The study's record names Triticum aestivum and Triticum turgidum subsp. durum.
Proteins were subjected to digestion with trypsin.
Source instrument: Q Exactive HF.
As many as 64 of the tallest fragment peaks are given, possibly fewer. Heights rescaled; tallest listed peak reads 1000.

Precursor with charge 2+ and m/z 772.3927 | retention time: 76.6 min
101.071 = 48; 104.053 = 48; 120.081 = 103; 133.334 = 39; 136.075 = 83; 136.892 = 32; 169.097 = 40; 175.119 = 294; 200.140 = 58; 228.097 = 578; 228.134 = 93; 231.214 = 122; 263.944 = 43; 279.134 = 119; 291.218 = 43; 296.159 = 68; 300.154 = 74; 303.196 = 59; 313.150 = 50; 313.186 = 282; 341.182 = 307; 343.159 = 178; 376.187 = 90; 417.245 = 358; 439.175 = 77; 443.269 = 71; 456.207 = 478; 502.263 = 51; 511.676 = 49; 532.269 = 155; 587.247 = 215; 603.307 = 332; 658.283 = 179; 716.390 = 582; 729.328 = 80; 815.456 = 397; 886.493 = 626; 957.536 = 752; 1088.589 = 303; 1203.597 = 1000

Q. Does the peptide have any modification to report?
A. Yes. Modification(s): acetylation on the N-terminus.

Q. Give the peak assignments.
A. 104.053 is Imm-M, 175.119 is y1+, 200.140 is internal-NI-CO, 228.097 is b2+, 228.134 is internal-NI, 300.154 is internal-LAD, 313.186 is a3+, 341.182 is b3+, 343.159 is internal-NID, 417.245 is y3+, 439.175 is b4-NH3+, 456.207 is b4+, 532.269 is y4+, 587.247 is b5+, 603.307 is y5+, 658.283 is b6+, 716.390 is y6+, 729.328 is b7+, 815.456 is y7+, 886.493 is y8+, 957.536 is y9+, 1088.589 is y10+, 1203.597 is y11+

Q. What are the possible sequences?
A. {"[Acetyl]-ANIDMAAVLADLER": 0.99}